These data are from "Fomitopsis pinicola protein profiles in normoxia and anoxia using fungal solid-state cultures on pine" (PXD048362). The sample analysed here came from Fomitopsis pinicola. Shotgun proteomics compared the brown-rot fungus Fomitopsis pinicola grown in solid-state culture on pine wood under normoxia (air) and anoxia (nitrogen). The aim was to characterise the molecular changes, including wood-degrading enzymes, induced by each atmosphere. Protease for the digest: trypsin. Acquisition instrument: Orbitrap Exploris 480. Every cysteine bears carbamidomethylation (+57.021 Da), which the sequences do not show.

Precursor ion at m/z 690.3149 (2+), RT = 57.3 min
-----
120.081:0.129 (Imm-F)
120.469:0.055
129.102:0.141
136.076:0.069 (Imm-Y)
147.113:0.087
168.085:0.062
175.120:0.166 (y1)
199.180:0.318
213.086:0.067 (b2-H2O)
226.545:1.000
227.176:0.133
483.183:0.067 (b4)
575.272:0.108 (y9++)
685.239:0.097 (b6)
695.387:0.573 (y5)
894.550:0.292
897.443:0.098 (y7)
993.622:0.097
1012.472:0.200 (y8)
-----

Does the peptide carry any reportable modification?
Yes, it is modified: acetylation on the N-terminus.

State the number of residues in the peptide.
Residue count: 11.

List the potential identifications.
[Acetyl]-TSHDSDPFYLR
Estimated confidence: very strong, 99%

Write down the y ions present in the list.
y1, y5, y7, y8 and y9.

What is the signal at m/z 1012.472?
m/z 1012.472 corresponds to y8, i.e. the last 8 residues (DSDPFYLR), charge 1+.